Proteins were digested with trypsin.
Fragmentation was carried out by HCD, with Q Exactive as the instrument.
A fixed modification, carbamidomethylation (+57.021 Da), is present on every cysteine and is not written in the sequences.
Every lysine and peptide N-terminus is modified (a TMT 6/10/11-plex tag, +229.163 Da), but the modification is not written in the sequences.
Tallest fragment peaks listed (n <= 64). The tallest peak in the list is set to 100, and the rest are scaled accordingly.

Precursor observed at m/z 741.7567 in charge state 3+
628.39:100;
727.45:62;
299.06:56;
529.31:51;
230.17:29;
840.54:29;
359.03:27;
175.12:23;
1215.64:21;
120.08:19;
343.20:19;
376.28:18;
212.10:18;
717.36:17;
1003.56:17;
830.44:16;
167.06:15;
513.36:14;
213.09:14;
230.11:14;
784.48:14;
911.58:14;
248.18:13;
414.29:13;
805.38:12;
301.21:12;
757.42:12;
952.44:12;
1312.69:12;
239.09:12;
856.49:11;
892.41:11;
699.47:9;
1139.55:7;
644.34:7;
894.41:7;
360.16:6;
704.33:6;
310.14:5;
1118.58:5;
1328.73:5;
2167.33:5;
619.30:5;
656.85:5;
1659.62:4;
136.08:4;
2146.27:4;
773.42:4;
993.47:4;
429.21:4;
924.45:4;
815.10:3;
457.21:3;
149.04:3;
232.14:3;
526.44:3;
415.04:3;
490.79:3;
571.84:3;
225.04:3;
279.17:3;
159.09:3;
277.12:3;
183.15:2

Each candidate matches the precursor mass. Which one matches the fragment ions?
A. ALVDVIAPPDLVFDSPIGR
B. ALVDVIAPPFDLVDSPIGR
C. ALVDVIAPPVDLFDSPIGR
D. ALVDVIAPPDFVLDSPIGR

ALVDVIAPPDFVLDSPIGR, listed as D.

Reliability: 0.99
What each peak is:
120.08  imm F
175.12  y1
213.09  int PD
230.17  whole tag
232.14  y2
301.21  b1
310.14  int PPD
360.16  int PDF
414.29  b2
457.21  int PPDF
513.36  b3
529.31  y5
628.39  b4
644.34  y6
656.85  y12²⁺
727.45  b5
757.42  y7
840.54  b6
856.49  y8
911.58  b7
1003.56  y9
1118.58  y10
1215.64  y11
1312.69  y12